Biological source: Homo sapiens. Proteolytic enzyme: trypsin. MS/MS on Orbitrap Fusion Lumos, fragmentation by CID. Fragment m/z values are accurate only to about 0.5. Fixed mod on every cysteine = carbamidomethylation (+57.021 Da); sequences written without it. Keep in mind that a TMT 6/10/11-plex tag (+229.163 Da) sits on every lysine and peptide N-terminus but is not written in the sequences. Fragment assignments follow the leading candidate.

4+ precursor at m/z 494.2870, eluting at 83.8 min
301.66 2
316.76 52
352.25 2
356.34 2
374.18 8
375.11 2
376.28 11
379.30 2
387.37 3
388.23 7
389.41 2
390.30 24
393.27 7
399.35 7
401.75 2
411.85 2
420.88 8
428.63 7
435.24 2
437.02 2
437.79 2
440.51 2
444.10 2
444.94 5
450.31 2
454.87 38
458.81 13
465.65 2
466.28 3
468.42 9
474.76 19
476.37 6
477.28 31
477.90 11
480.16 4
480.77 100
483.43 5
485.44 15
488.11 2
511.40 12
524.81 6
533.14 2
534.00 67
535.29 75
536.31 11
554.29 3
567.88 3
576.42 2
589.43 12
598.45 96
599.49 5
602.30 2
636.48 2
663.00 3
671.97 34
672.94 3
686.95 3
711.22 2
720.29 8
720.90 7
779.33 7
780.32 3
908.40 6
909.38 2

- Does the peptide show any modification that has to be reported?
  No, nothing to report.

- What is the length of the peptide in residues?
  It has 13 residues.

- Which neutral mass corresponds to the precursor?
  It is 1973.119 Da, since (m/z − 1.00728) × 4 gives that value.

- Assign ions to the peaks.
  376.28: y1, 477.28: y6(2+), 534.00: y7(2+), 598.45: y8(2+), 671.97: y9(2+), 480.77: y10(3+), 388.23: b2, 535.29: b3, 316.76: b4(2+), 779.33: b5, 390.30: b5(2+), 908.40: b6, 454.87: b6(2+), 511.40: b7(2+), 567.88: b8(2+), 686.95: b10(2+), 468.42: y6-18(2+), 589.43: y8-18(2+), 389.41: b2 M+1, 536.31: b3 M+1, 780.32: b5 M+1, 909.38: b6 M+1

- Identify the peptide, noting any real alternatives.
  SAFPFELLHTPEK [99%]